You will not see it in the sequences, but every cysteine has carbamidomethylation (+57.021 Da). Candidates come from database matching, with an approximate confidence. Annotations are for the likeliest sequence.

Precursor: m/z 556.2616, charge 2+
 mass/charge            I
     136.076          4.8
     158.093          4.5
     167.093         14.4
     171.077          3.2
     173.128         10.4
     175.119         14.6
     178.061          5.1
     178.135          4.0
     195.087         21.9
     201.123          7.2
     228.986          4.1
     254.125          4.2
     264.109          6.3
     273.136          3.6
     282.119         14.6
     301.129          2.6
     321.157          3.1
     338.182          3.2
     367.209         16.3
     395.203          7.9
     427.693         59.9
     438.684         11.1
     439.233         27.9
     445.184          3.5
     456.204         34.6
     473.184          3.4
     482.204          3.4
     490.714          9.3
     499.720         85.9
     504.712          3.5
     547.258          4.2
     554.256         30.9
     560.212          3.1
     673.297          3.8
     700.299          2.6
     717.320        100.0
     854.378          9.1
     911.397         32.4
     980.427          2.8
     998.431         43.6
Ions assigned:
y1 +R 175.119
y2 +Y 338.182
y3 +T 439.233
y4 +D 554.256
y5 +Y 717.320
y6 +H 854.378
y6²⁺ 427.693
y7 +G 911.397
y7²⁺ 456.204
y8 +S 998.431
y8²⁺ 499.720
b2 +IS 201.123
b4 +GH 395.203
b6 +YD 673.297
y1-NH3 158.093
y2-NH3 321.157
y5-NH3 700.299
y8-H2O 980.427
y8-H2O²⁺ 490.714
a2 173.128
a4 367.209
p-H2O²⁺ 547.258
internal GH-CO 167.093
internal GH 195.087
internal SGH-H2O 264.109
internal HY-CO 273.136
internal SGH 282.119
internal HY 301.129
internal SGHY 445.184
Imm-Y 136.076
Match: ISGHYDTYR (prob. 0.99)
Modified residues: none; Molecular formula: C49H70N14O16; Precursor error: -0.7 ppm; Share of listed intensity explained: 93%; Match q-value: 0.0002; Observed mass: 1110.509 Da; Residues the ladder does not order: none

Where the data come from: Sample conditions: organism: Metallosphaera javensis and Candidatus Micrarchaeota ARM-1; material: whole cells; treatment: co-culture with symbiont ARM-1. Cleavage enzyme: trypsin. How were the spectra acquired? On Orbitrap Exploris 480, using HCD.